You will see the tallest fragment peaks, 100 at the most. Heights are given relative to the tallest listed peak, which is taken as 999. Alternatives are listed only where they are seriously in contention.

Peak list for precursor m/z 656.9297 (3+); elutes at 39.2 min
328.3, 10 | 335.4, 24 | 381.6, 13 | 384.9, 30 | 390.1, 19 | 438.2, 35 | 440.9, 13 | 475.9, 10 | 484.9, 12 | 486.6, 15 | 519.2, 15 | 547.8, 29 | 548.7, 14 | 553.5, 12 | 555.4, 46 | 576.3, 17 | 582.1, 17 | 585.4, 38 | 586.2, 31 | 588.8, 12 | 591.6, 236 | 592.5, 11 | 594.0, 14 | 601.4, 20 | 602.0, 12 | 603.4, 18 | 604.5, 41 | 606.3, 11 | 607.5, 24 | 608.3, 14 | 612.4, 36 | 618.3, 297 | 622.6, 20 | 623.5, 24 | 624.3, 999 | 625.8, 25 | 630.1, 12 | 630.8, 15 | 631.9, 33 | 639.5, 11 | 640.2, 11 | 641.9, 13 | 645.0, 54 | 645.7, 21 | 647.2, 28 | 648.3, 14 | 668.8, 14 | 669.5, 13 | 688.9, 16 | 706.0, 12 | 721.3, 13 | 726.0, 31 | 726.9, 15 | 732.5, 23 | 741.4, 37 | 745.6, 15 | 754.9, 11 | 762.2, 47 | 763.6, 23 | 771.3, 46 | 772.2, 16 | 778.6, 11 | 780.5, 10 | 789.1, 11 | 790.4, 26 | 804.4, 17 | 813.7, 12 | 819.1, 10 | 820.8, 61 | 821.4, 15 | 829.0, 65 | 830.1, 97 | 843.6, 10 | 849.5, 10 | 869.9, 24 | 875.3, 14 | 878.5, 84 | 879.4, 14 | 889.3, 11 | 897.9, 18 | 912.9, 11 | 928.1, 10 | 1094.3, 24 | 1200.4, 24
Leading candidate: KGS(+79.97)ES(+79.97)PNSFLDQESQR
ID confidence: 0.50
Competing matches: KGSES(+79.97)PNS(+79.97)FLDQESQR (prob. 0.40); KGS(+79.97)ESPNS(+79.97)FLDQESQR (prob. 0.10)
Taxon: Mus musculus | Measured neutral mass: 1967.767 Da
Annotation under the best match: 647.2: y(5)+, 438.2: y(7)++, 612.4: y(10)++, 1094.3: b(9)+, 547.8: b(9)++, 726.0: b(12)++, 790.4: b(13)++, 741.4: b(13)-H3PO4++, 624.3: precursor-H3PO4+++

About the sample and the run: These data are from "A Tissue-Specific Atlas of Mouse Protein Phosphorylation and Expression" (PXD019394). Species sampled: Mus musculus. The proteins underwent trypsin digestion. Fragmentation by CID; spectra measured on LTQ Orbitrap. Fragment m/z values are accurate only to about 0.5.